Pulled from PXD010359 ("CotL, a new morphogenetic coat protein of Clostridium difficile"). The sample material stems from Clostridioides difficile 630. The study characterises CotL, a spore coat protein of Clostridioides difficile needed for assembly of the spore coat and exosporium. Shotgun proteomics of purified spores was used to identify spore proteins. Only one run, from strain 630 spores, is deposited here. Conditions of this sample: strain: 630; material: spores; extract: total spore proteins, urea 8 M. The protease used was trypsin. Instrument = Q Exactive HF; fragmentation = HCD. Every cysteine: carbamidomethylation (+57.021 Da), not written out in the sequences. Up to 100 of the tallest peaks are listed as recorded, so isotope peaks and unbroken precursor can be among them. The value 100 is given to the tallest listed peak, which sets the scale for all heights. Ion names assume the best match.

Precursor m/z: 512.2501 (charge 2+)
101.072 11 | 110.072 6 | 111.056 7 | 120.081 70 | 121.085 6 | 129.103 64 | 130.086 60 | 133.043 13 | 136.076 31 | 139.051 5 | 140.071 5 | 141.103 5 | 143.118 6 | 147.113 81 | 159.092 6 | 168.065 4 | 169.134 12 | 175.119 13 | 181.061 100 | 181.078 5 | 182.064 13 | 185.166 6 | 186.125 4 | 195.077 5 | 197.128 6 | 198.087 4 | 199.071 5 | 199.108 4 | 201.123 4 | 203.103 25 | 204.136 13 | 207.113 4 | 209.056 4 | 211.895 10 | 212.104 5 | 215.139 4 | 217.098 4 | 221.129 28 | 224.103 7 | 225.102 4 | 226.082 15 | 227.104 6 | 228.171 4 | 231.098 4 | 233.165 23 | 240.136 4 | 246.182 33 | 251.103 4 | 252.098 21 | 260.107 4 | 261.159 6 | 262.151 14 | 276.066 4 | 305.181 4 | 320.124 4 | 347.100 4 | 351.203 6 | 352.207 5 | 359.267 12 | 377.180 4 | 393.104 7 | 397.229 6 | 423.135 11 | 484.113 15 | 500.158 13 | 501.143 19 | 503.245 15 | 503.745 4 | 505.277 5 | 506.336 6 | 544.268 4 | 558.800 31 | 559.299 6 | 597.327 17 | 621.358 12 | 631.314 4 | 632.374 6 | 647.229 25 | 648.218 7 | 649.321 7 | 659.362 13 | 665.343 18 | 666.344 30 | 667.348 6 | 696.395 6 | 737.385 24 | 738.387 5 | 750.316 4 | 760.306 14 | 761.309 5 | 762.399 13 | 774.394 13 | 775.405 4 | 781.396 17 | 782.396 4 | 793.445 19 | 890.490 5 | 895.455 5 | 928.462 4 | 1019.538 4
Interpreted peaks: 147.113 [y1 +K] | 246.182 [y2 +V] | 359.267 [y3 +I] | 506.336 [y4 +F] | 621.358 [y5 +D] | 781.396 [y6 +C] | 129.103 [y1-H2O] | 130.086 [y1-NH3] | 228.171 [y2-H2O] | 225.102 [b2-H2O] | 226.082 [b2-NH3] | 500.158 [b4-H2O] | 501.143 [b4-NH3] | 647.229 [b5-H2O] | 648.218 [b5-NH3] | 760.306 [b6-H2O] | 101.072 [a1] | 503.245 [precursor-H2O^2] | 423.135 [internal-CDF] | 120.081 [immonium F] | 133.043 [immonium C(cam)] | 121.085 [immonium F+i] | 503.745 [precursor-H2O^2+i] | 761.309 [b6-H2O+i] | 782.396 [y6+i]
First choice: QNCDFIVK (0.99)
Calculated monoisotopic mass: 1022.4855 Da | Explained intensity: 41% | Backbone bonds with an ion: 6 of 7 | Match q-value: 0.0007 | From protein: tRNA/rRNA methyltransferase, TrmH family, group3 (CD630_00550, Q18CE0) | Protein positions: 209-216 | Protein's organism: Clostridioides difficile | Precursor neutral mass: 1022.486 Da
Looks chimeric with: IFSAPEKIENTTGK (3+, m/z 512.27): 204.136 [y2] | 261.159 [b2] | 305.181 [y3] | 649.321 [y6] | 762.399 [y7] | 1019.538 [y9]